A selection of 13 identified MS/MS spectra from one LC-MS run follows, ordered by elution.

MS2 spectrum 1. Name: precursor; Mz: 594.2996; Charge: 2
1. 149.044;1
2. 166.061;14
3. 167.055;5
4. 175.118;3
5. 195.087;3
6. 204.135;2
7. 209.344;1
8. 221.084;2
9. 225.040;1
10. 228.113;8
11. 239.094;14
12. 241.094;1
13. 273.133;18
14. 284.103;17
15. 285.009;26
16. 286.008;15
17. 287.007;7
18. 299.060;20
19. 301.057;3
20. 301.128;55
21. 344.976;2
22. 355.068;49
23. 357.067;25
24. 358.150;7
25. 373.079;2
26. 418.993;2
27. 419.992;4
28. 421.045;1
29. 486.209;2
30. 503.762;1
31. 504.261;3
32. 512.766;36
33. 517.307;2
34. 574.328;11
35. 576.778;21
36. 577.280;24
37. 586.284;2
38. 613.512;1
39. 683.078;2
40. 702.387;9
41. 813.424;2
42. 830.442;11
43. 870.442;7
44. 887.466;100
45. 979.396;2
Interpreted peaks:
  175.12 y1 +R
  517.31 y4 +TQI
  574.33 y5 +G
  702.39 y6 +Q
  830.44 y7 +Q
  887.47 y8 +G
  512.77 y9^2 +H
  301.13 b2 +YH
  358.15 b3 +G
  486.21 b4 +Q
  813.42 y7-NH3
  870.44 y8-NH3
  503.76 y9-H2O^2
  273.13 a2
  195.09 internal-HG
Best candidate: YHGQQGTQIR [confident]
Formula: C50H78N18O16 | Explained intensity: 49% | From protein: PLD phosphodiesterase domain-containing protein (B9G79_12495, A0A1Z3NA63) | Protein positions: 374-383 | Order not fixed by the main ion series: T7-I9

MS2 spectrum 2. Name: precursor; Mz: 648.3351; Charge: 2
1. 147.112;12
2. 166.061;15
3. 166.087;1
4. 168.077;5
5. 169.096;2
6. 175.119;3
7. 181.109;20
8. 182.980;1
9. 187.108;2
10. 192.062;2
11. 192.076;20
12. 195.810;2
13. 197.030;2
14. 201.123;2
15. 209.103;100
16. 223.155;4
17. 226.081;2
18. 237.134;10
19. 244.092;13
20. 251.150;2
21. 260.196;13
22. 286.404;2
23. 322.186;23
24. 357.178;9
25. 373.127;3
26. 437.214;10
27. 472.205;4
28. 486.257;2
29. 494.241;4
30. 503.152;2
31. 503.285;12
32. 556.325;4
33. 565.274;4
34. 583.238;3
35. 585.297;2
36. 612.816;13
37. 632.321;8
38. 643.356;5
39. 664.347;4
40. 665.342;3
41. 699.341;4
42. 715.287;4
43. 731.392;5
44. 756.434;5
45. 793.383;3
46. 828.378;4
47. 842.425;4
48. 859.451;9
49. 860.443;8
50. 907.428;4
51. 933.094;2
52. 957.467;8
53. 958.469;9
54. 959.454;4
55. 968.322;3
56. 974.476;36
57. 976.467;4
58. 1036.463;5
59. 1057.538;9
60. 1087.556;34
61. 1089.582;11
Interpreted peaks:
  147.11 y1 +K
  260.20 y2 +L
  503.29 y4 +NE
  632.32 y5 +E
  731.39 y6 +V
  859.45 y7 +Q
  974.48 y8 +D
  1087.56 y9 +I
  612.82 y10^2 +H
  209.10 b2 +AH
  322.19 b3 +I
  437.21 b4 +D
  565.27 b5 +Q
  664.35 b6 +V
  793.38 b7 +E
  907.43 b8 +N
  1036.46 b9 +E
  486.26 y4-NH3
  842.43 y7-NH3
  181.11 a2
  223.16 internal-HI-CO
  244.09 internal-DQ
  251.15 internal-HI
  357.18 internal-IDQ
  472.21 internal-DQVE
Best candidate: AHIDQVENELK [confident]
Formula: C55H90N16O20 | Explained intensity: 68% | From protein: Exodeoxyribonuclease III (B9G79_01875, A0A1Z3N4K0) | Protein positions: 68-78 | Order not fixed by the main ion series: none

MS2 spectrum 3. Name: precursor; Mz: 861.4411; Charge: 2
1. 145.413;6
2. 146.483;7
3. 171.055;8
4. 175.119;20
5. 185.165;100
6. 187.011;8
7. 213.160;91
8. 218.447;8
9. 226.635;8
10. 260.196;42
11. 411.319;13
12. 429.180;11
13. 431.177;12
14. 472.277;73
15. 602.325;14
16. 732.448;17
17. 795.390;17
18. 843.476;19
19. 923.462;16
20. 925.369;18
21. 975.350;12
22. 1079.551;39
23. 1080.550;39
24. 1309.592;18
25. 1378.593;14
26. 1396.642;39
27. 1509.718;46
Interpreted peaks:
  260.20 y2 +LK
  472.28 y4 +PD
  795.39 y7 +DAH
  923.46 y8 +Q
  1079.55 y10 +GV
  1309.59 y12 +DD
  1396.64 y13 +S
  1509.72 y14 +I
  213.16 b2 +IV
  185.17 a2
  431.18 internal-ISDD
  1080.55 y10 isotope
Best candidate: IVISDDGVQDAHPDLK [confident]
Formula: C74H120N20O27 | Explained intensity: 74% | From protein: Serine protease (B9G79_16490, A0A1Z3NDM2) | Protein positions: 82-97 | Order not fixed by the main ion series: I1-V2, G7-V8, D10-H12, P13-D14, L15-K16

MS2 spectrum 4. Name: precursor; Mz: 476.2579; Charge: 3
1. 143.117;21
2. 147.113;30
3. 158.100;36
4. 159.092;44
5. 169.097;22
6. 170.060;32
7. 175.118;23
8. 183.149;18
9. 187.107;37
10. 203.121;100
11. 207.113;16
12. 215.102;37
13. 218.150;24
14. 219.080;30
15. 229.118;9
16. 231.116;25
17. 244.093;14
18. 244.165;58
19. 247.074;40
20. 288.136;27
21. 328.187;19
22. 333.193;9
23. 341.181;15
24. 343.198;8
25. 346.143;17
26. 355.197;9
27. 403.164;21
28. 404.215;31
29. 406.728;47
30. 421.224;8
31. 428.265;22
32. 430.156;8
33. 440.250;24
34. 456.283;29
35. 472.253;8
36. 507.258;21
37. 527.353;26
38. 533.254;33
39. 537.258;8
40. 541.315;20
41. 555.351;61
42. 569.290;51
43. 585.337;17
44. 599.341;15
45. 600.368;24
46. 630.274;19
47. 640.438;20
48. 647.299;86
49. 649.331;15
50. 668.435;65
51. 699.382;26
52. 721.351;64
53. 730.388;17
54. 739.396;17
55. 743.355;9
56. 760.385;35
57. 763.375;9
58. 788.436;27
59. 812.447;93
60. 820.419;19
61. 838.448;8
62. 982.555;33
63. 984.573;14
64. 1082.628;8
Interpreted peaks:
  147.11 y1 +K
  244.17 y2 +P
  187.11 y3^2 +E
  600.37 y5 +KV
  812.45 y7 +PD
  406.73 y7^2
  982.56 y9 +GL
  541.32 y10^2 +V
  215.10 b2 +VD
  346.14 b3 +M
  355.20 y3-H2O
  288.14 internal-MVG
  341.18 internal-PDK
  343.20 internal-DKV
  403.16 internal-DMVG
  440.25 internal-PDKV
  569.29 internal-PDKVE
Best candidate: VDMVGLPDKVEPK [confident]
Formula: C63H107N15O20S | Explained intensity: 31% | Order not fixed by the main ion series: V1-D2, G5-L6, P7-D8, K9-V10

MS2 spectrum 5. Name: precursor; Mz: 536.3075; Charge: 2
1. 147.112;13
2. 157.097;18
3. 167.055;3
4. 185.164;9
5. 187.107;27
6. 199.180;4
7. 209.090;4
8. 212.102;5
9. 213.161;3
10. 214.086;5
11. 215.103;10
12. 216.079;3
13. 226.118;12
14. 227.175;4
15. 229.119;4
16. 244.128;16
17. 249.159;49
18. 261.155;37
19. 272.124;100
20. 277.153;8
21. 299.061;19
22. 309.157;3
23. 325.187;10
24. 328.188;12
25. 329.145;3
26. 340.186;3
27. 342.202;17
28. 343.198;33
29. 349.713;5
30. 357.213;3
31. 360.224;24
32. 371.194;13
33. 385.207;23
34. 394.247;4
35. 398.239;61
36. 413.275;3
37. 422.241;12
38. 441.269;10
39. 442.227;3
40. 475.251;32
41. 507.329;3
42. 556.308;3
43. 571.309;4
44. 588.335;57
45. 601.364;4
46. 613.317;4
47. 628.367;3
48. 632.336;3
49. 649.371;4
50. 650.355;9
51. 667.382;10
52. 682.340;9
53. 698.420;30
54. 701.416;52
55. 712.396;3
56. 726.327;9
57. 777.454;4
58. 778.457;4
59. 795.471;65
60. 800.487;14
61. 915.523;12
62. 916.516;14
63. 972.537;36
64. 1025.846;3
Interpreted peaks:
  147.11 y1 +K
  261.16 y2 +N
  360.22 y3 +V
  475.25 y4 +D
  588.34 y5 +L
  701.42 y6 +I
  800.49 y7 +V
  972.54 y9 +GD
  157.10 b2 +VG
  272.12 b3 +D
  371.19 b4 +V
  343.20 y3-NH3
  571.31 y5-NH3
  244.13 a3
  185.16 internal-VI-CO
  187.11 internal-DV-CO
  199.18 internal-IL-CO
  213.16 internal-VI
  215.10 internal-DV
  227.18 internal-IL
  229.12 internal-LD
  328.19 internal-DVI
  329.15 internal-DVN
  342.20 internal-ILD
  385.21 internal-GDVI
  441.27 internal-DVIL
  442.23 internal-LDVN
Best candidate: VGDVILDVNK [confident]
Formula: C47H82N12O16 | Explained intensity: 59% | Order not fixed by the main ion series: none

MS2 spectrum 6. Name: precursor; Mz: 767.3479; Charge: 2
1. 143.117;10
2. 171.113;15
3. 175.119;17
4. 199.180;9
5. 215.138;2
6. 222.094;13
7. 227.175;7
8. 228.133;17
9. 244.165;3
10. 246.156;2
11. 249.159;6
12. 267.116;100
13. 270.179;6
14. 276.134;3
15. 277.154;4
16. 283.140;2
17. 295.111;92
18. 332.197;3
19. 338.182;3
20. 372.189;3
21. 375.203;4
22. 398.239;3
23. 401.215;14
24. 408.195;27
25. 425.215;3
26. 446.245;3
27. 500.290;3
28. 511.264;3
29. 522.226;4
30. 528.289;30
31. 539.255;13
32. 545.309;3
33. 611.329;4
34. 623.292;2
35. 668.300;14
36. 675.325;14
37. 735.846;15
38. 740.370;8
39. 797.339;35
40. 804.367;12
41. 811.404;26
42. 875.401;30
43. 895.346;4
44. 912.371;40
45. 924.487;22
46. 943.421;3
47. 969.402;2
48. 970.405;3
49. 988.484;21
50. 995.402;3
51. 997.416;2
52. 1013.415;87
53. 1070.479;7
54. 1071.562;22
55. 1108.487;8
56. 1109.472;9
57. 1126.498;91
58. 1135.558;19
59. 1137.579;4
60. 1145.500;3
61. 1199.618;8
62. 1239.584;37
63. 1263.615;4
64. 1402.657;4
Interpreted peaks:
  175.12 y1 +R
  338.18 y2 +Y
  425.22 y3 +S
  539.26 y4 +N
  668.30 y5 +E
  797.34 y6 +E
  912.37 y7 +D
  1013.42 y8 +T
  1126.50 y9 +L
  1239.58 y10 +I
  1402.66 y11 +Y
  295.11 b2 +MY
  408.20 b3 +I
  1109.47 b9
  522.23 y4-NH3
  895.35 y7-NH3
  995.40 y8-H2O
  1108.49 y9-H2O
  267.12 a2
  199.18 internal-IL-CO
  215.14 internal-LT
  227.18 internal-IL
  249.16 internal-YI-CO
  277.15 internal-YI
Best candidate: MYILTDEENSYR [confident]
Formula: C66H100N16O24S | Explained intensity: 63% | From protein: HD-GYP domain-containing protein (Bd1817, Q6MM30) | Protein positions: 55-66 | Order not fixed by the main ion series: none
Likely also present: AVVQFLAEM[Oxidation]PGQAR (2+, m/z 766.90): b2 171.11, y2 246.16, b3 270.18, b4 398.24, y5 528.29, b5 545.31, y6 675.33, y7 804.37, y8 875.40, y9 988.48, y10 1135.56, y11 1263.62

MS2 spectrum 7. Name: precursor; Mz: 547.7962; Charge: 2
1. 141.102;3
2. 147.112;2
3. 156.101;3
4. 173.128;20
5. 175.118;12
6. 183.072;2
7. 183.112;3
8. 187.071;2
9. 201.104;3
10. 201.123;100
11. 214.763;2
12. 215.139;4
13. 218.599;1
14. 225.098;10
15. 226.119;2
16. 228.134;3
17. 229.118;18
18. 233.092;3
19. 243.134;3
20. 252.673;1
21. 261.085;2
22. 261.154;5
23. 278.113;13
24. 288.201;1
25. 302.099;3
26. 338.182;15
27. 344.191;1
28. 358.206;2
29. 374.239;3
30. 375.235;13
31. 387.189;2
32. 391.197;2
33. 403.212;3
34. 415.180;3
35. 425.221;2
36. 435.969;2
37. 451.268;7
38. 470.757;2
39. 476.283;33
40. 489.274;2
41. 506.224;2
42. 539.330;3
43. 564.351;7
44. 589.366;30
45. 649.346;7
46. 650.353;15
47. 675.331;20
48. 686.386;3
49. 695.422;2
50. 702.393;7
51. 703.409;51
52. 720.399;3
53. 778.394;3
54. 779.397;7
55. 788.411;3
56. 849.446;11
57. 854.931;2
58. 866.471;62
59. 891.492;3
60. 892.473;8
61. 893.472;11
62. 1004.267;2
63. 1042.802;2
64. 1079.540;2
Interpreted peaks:
  175.12 y1 +R
  288.20 y2 +L
  375.24 y3 +S
  476.28 y4 +T
  589.37 y5 +L
  703.41 y6 +N
  866.47 y7 +Y
  229.12 b2 +DI
  506.22 b4 +YN
  358.21 y3-NH3
  686.39 y6-NH3
  849.45 y7-NH3
  201.12 a2
  215.14 internal-LT
  228.13 internal-NL
  278.11 internal-YN
  391.20 internal-IYN
Best candidate: DIYNLTSLR [confident]
Formula: C48H79N13O16 | Explained intensity: 62% | From protein: Endonuclease/exonuclease/phosphatase domain-containing protein (Bd2555, Q6MK57) | Protein positions: 245-253 | Order not fixed by the main ion series: D1-I2
Likely also present: SHILISSLLGEDLNK (3+, m/z 546.97): y1 147.11, b2 225.10, y2 261.15, b3 338.18, y3 374.24, b4 451.27, b5 564.35, y6 675.33, y7 788.41

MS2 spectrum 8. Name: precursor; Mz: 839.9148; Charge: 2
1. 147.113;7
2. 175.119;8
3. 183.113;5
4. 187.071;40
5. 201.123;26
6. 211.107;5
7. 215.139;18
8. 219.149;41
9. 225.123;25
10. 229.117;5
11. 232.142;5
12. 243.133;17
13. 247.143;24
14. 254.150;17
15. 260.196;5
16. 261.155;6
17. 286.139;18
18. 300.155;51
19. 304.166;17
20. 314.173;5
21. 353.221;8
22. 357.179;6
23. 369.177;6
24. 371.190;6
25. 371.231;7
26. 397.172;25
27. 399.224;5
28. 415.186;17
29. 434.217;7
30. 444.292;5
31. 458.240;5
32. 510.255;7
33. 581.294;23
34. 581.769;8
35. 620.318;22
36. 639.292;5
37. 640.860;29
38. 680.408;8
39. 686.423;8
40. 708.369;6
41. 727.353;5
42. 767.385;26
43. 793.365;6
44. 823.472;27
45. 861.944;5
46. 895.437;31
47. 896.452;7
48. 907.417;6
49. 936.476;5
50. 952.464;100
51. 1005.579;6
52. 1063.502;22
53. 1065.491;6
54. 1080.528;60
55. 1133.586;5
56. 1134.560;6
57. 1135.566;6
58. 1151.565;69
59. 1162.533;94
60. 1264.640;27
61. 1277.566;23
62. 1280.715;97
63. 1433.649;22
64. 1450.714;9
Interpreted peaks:
  175.12 y1 +R
  232.14 y2 +G
  620.32 y6
  767.39 y7 +F
  895.44 y9 +GA
  952.46 y10 +G
  1080.53 y11 +Q
  1151.57 y12 +A
  1264.64 y13 +L
  1450.71 y15 +GE
  229.12 b2 +EV
  286.14 b3 +G
  415.19 b4 +E
  727.35 b7 +LAQ
  1063.50 y11-NH3
  211.11 b2-H2O
  397.17 b4-H2O
  510.26 b5-H2O
  581.29 b6-H2O
  201.12 a2
  187.07 internal-GE
  215.14 internal-EL-CO
  225.12 internal-EL-H2O
  243.13 internal-EL
  300.16 internal-GEL
  314.17 internal-ELA
  371.19 internal-GELA
  399.22 internal-VGEL
Best candidate: EVGELAQGGAFGSIMGR [confident]
Formula: C71H115N21O24S | Explained intensity: 55% | From protein: fructose-bisphosphate aldolase (fba, Q6MKP8) | Protein positions: 265-281 | Order not fixed by the main ion series: E1-V2, G9-A10, G12-M15

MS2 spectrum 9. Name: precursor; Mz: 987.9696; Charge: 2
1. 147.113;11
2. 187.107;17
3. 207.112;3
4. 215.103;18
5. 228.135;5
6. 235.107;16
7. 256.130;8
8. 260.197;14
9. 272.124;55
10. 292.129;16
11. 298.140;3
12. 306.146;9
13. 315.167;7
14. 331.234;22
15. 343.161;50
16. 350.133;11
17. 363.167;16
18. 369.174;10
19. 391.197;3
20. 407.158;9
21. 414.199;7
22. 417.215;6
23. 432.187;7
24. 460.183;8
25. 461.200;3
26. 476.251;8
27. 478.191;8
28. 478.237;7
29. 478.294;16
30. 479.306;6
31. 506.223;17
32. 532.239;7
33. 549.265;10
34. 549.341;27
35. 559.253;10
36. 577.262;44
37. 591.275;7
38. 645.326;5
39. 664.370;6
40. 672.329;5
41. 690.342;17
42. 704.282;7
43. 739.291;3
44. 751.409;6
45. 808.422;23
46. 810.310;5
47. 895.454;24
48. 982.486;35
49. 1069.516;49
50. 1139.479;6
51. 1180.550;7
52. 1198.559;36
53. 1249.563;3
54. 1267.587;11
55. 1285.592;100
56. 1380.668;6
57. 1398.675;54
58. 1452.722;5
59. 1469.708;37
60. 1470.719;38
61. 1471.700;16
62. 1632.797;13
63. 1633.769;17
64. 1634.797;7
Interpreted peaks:
  147.11 y1 +K
  260.20 y2 +L
  331.23 y3 +A
  549.34 y5 +AF
  664.37 y6 +D
  808.42 y8 +GS
  895.45 y9 +S
  982.49 y10 +S
  1069.52 y11 +S
  1198.56 y12 +E
  1285.59 y13 +S
  1398.68 y14 +L
  1469.71 y15 +A
  215.10 b2 +DV
  272.12 b3 +G
  343.16 b4 +A
  506.22 b5 +Y
  577.26 b6 +A
  690.34 b7 +L
  1180.55 y12-H2O
  591.28 y12-NH3^2
  1267.59 y13-H2O
  1380.67 y14-H2O
  559.25 b6-H2O
  672.33 b7-H2O
  187.11 a2
  315.17 a4
  549.27 a6
  207.11 internal-AY-CO
  228.14 internal-VGA
  235.11 internal-AY
  292.13 internal-GAY
  306.15 internal-AYA
  363.17 internal-GAYA
  391.20 internal-VGAY
  1470.72 y15 isotope
Best candidate: DVGAYALSESSSGSDAFALK [confident]
Formula: C85H131N21O33 | Explained intensity: 79% | From protein: Short/branched chain specific acyl-CoA dehydrogenase, mitochondrial (Bd1973, Q6MLN4) | Protein positions: 127-146 | Order not fixed by the main ion series: D1-V2, G13-S14, A16-F17

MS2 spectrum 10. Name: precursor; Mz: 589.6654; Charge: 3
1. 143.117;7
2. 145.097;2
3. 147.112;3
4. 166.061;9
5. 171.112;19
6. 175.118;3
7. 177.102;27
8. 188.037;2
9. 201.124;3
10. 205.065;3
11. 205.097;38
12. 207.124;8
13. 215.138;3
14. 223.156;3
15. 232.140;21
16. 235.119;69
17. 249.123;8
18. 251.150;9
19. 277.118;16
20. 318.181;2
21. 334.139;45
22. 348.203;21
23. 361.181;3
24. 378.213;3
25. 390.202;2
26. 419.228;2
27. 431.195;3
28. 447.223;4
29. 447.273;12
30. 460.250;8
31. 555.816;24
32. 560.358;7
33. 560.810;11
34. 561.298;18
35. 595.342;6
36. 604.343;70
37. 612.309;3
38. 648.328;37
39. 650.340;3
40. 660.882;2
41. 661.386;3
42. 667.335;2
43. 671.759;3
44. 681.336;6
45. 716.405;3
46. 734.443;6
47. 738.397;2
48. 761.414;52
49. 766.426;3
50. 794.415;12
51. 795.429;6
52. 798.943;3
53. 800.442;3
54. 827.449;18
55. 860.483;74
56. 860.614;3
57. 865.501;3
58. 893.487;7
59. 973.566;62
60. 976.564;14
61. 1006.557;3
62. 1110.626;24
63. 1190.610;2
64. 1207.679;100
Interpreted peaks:
  175.12 y1 +R
  232.14 y2 +G
  361.18 y3 +E
  460.25 y4 +V
  561.30 y5 +T
  648.33 y6 +S
  761.41 y7 +I
  860.48 y8 +V
  973.57 y9 +L
  1110.63 y10 +H
  555.82 y10^2
  1207.68 y11 +P
  604.34 y11^2
  660.88 y12^2 +I
  798.94 y14^2 +FE
  827.45 y15^2 +G
  171.11 b2 +IG
  318.18 b3 +F
  447.22 b4 +E
  794.42 b7 +IPH
  595.34 y11-H2O^2
  716.41 y13-H2O^2
  143.12 a2
  419.23 a4
  766.43 a7
  177.10 internal-GF-CO
  201.12 internal-IS
  205.10 internal-GF
  207.12 internal-PH-CO
  223.16 internal-HL-CO
  235.12 internal-PH
  249.12 internal-FE-CO
  251.15 internal-HL
  277.12 internal-FE
  334.14 internal-GFE
  348.20 internal-IPH
  390.20 internal-FEI
  447.27 internal-PHLV
  560.36 internal-PHLVI
  661.39 y12^2 isotope
Best candidate: IGFEIPHLVISTVEGR [confident]
Formula: C81H131N21O23 | Explained intensity: 89% | From protein: Polyisoprenoid-binding protein (B9G79_13575, A0A1Z3NAR4) | Protein positions: 36-51 | Order not fixed by the main ion series: none

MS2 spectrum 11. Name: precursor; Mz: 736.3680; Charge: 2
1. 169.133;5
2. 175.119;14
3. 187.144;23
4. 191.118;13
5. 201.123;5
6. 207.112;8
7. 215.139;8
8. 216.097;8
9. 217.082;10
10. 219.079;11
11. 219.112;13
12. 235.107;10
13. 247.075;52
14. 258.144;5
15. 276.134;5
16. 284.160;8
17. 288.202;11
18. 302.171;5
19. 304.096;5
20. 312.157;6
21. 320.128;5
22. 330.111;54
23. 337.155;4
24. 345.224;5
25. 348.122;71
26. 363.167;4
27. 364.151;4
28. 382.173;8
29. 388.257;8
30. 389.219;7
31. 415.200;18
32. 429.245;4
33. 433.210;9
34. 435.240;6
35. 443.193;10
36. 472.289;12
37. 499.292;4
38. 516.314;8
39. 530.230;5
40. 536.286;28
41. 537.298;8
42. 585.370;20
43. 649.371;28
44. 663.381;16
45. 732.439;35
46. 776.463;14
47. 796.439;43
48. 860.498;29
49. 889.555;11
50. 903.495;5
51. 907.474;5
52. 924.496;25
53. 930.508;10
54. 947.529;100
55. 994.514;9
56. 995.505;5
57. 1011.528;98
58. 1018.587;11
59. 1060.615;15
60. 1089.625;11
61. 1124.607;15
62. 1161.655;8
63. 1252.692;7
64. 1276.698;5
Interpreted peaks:
  175.12 y1 +R
  288.20 y2 +I
  435.24 y3 +M[Oxidation]
  536.29 y4 +T
  649.37 y5 +L
  796.44 y6 +F
  924.50 y7 +Q
  1011.53 y8 +S
  1124.61 y9 +I
  247.08 b2 +MD
  348.12 b3 +T
  472.29 y4-CH4SO
  585.37 y5-CH4SO
  732.44 y6-CH4SO
  860.50 y7-CH4SO
  907.47 y7-NH3
  947.53 y8-CH4SO
  1060.62 y9-CH4SO
  1161.66 y10-CH4SO
  330.11 b3-H2O
  443.19 b4-H2O
  530.23 b5-H2O
  219.08 a2
  320.13 a3
  187.14 internal-TI-CO
  201.12 internal-IS
  215.14 internal-TI
  216.10 internal-SQ
  217.08 internal-DT
  276.13 internal-QF
  284.16 internal-TIS-H2O
  302.17 internal-TIS
  363.17 internal-SQF
  389.22 internal-QFL
Best candidate: MDTISQFLTM[Oxidation]IR [confident]
Formula: C63H106N16O20S2 | Explained intensity: 76% | From protein: Small ribosomal subunit protein uS8 (rpsH, Q6MJ26) | Protein positions: 1-12 | Order not fixed by the main ion series: M1-D2

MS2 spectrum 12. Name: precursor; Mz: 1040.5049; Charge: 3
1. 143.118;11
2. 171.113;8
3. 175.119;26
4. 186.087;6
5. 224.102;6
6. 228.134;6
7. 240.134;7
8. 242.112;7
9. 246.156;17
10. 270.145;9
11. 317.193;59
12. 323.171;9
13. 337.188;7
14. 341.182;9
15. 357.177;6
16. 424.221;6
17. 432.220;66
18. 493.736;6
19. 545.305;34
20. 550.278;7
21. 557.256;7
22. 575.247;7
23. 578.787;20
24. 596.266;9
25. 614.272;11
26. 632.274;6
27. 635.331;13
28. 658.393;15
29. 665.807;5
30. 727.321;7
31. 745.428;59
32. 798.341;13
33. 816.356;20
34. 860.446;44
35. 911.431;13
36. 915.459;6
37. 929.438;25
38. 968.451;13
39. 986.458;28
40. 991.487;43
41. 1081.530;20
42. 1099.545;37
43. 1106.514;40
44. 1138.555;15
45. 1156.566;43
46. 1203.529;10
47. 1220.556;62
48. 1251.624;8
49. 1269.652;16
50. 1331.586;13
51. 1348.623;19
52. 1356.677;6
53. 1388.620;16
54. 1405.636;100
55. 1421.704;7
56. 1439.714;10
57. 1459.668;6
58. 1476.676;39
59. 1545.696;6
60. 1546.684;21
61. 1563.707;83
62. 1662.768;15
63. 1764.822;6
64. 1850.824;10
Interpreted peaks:
  175.12 y1 +R
  246.16 y2 +A
  317.19 y3 +A
  432.22 y4 +D
  545.31 y5 +I
  658.39 y6 +L
  745.43 y7 +S
  860.45 y8 +D
  991.49 y9 +M
  1106.51 y10 +D
  1220.56 y11 +N
  1348.62 y12 +Q
  1405.64 y13 +G
  1476.68 y14 +A
  1563.71 y15 +S
  1662.77 y16 +V
  242.11 b3 +GPS
  614.27 b7
  816.36 b9 +MA
  929.44 b10 +L
  986.46 b11 +G
  1099.55 b12 +I
  1156.57 b13 +G
  1269.65 b14 +I
  1356.68 b15 +S
  1203.53 y11-NH3
  1331.59 y12-NH3
  665.81 y12-H2O^2
  1388.62 y13-NH3
  1545.70 y15-H2O
  1546.68 y15-NH3
  224.10 b3-H2O
  337.19 b4-H2O
  424.22 b5-H2O
  596.27 b7-H2O
  798.34 b9-H2O
  911.43 b10-H2O
  968.45 b11-H2O
  1081.53 b12-H2O
  1138.56 b13-H2O
  143.12 internal-LG-CO
  171.11 internal-LG
  186.09 internal-GQ
  228.13 internal-GIG
  557.26 internal-PSLSGD
Best candidate: GPSLSGDMALGIGISTVSAGQNDMDSLIDAAR [confident]
Formula: C128H215N37O49S2 | Explained intensity: 88% | From protein: Outer membrane protein beta-barrel domain-containing protein (Bd3180, Q6MIH7) | Protein positions: 34-65 | Order not fixed by the main ion series: G1-S3, L4-D7, M8-A9

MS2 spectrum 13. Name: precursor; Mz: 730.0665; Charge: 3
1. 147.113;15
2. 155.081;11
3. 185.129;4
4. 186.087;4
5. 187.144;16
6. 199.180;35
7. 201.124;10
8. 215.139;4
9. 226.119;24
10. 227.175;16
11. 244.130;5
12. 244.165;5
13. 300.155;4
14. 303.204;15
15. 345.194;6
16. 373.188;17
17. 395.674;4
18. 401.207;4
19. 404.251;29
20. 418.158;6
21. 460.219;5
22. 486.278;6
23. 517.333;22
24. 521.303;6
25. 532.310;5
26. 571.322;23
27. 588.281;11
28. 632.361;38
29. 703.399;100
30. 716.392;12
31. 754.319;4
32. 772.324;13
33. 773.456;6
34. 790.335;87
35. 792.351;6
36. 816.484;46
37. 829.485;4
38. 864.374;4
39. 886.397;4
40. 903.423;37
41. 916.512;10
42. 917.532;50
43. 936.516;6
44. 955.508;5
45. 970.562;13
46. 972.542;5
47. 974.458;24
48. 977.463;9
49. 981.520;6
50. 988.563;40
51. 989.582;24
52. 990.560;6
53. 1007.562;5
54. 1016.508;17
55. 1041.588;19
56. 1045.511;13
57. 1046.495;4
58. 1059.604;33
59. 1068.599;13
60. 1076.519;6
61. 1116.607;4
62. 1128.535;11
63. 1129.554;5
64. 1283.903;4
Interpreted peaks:
  147.11 y1 +K
  303.20 y3 +GV
  404.25 y4 +T
  517.33 y5 +I
  632.36 y6 +D
  703.40 y7 +A
  816.48 y8 +L
  917.53 y9 +T
  988.56 y10 +A
  1059.60 y11 +A
  981.52 y20^2
  227.18 b2 +LL
  1016.51 b10
  970.56 y10-H2O
  486.28 y10-NH3^2
  1041.59 y11-H2O
  521.30 y11-H2O^2
  199.18 a2
  155.08 internal-PG
  185.13 internal-IA
  187.14 internal-TL-CO
  215.14 internal-TL
  226.12 internal-PGA
  244.13 internal-AAT
  300.16 internal-DIA
  373.19 internal-PGAF
  401.21 internal-TLAD
  418.16 internal-SQSD
  460.22 internal-PGAFS
  588.28 internal-PGAFSQ
Best candidate: LLPGAFSQSDIAATLADITGVK [confident]
Formula: C98H162N24O32 | Explained intensity: 61% | From protein: Phosphoglycerol transferase (Bd1670, Q6MMG1) | Protein positions: 501-522 | Order not fixed by the main ion series: P3-D10, G20-V21

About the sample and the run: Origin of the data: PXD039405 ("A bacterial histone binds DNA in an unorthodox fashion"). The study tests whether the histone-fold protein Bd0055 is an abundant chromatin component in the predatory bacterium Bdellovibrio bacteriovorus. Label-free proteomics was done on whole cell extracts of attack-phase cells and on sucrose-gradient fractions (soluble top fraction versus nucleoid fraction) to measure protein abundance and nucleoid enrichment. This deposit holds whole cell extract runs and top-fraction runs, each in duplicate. The protease used was trypsin. Fragmentation was carried out by HCD.